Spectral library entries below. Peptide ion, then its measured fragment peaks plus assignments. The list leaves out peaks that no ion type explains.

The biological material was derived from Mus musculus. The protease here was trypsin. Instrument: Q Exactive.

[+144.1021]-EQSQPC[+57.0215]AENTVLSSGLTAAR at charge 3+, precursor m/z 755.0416
145.109 9 whole tag
175.119 25 y1
198.087 10 QS-H2O internal
216.098 13 QS internal
230.096 11 PC[+57.0215]-CO internal
258.090 14 PC[+57.0215] internal
274.152 12 b1
329.127 8 PC[+57.0215]A internal
402.210 14 b2
418.241 9 y4
458.170 12 PC[+57.0215]AE internal
471.233 11 b3-H2O
489.241 16 b3
588.347 18 y6
599.291 40 b4-H2O
617.301 100 b4
675.378 27 y7
762.410 65 y8
874.382 12 b6
875.494 87 y9
945.425 15 b7
974.562 26 y10
1074.465 12 b8
1075.609 9 y11
1189.655 8 y12
Confidence: 0.99

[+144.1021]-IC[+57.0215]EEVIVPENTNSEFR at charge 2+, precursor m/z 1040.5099
145.108 35 whole tag
175.119 29 y1
227.102 7 PE internal
230.198 10 a1
258.193 21 b1
290.080 7 C[+57.0215]E internal
322.186 26 y2
341.146 9 PEN internal
390.230 6 a2
418.224 9 b2
419.122 14 C[+57.0215]EE internal
518.190 11 C[+57.0215]EEV internal
519.270 7 a3
547.266 28 b3
635.278 7 y5-NH3
648.316 14 a4
676.309 100 b4
747.383 8 a5
775.375 47 b5
867.399 17 y7
888.460 9 b6
1075.485 7 y9-H2O
1076.463 8 y9-NH3
1093.499 75 y9
1192.561 22 y10
1305.639 19 y11
1404.714 9 y12
Confidence: 0.99

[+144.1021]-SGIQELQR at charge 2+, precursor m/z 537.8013
101.071 13 Q immonium
145.108 48 whole tag
158.092 21 y1-NH3
175.119 100 y1
232.141 12 b1
286.151 15 y2-NH3
289.163 15 b2
374.252 25 a3
402.247 30 b3
416.261 22 y3
530.306 28 b4
659.349 37 b5
673.363 29 y5
843.469 52 y7
Confidence: 0.90

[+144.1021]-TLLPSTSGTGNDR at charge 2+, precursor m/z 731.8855
145.108 25 whole tag
158.092 8 y1-NH3
175.119 59 y1
218.162 18 a1
246.156 36 b1
273.119 4 y2-NH3
331.245 9 a2
341.230 5 b2-H2O
359.241 47 b2
444.330 14 a3
472.324 12 b3
619.280 5 y6
706.313 7 y7
807.358 6 y8
894.391 10 y9
973.432 10 y10-H2O
974.421 9 y10-NH3
991.443 100 y10
1104.526 9 y11
1217.614 9 y12
Confidence: 0.99

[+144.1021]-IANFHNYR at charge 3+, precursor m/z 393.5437
110.071 100 H immonium
112.087 4 R-NH3 immonium
120.081 54 F immonium
136.076 18 Y immonium
145.108 26 whole tag
158.092 16 y1-NH3
175.119 49 y1
230.198 8 a1
250.118 15 NY-CO internal
252.109 9 HN internal
258.193 15 b1
278.113 4 NY internal
295.145 8 y4(2+)
321.155 8 y2-NH3
329.231 9 b2
338.182 15 y2
415.278 11 a3
417.189 4 y6-NH3(2+)
435.199 13 y3-NH3
443.273 39 b3
452.225 41 y3
562.347 10 a4
572.257 4 y4-NH3
589.284 16 y4
590.343 8 b4
736.352 4 y5
Confidence: 0.99

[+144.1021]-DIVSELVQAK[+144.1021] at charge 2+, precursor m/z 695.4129
145.108 22 whole tag
260.136 91 b1
291.215 100 y1
330.166 11 SEL internal
345.225 17 a2
362.252 52 y2
373.221 57 b2
444.294 12 a3
472.290 33 b3
473.285 25 y3-NH3
490.312 21 y3
541.308 14 b4-H2O
559.319 13 b4
589.380 30 y4
670.351 18 b5-H2O
688.364 29 b5
702.466 18 y5
801.445 20 b6
831.507 10 y6
918.539 43 y7
1017.608 19 y8
Confidence: 0.99